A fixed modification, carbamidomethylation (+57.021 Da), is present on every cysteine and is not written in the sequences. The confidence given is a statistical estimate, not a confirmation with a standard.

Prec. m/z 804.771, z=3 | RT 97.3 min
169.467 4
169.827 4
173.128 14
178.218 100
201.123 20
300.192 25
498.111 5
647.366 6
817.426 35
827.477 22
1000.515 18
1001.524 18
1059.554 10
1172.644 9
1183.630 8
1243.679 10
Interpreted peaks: y7 (817.426), y8 +K[GG] (1059.554), y9 +L (1172.644), y10 +A (1243.679), y17^2 (1000.515), b2 +SI (201.123), b3 +V (300.192), a2 (173.128)
Interpretation: SIVLPLSADCLALK[GG]PVSDMLR
Reliability: strong, 90%
Other contenders: nothing close
Modifications: a diglycine remnant of ubiquitin on K14; Molecular formula: C105H182N28O32S2; Bond coverage: 7 of 20; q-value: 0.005; Protein match: Rotatin (RTTN, Q86VV8); Organism: Homo sapiens; Neutral mass: 2411.291 Da; Order taken from the database: S1-I2, P5-L11, P15-R21

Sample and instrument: Organism: Homo sapiens. Conditions of this sample: strain: HEK293T; material: cells; genotype: mysterin RING finger mutant (H4014N) overexpression; extract: K-ε-GG ubiquitin remnant peptide enrichment. The protease used was trypsin. Peptides were fragmented with HCD and the spectra were recorded on Orbitrap Fusion Lumos.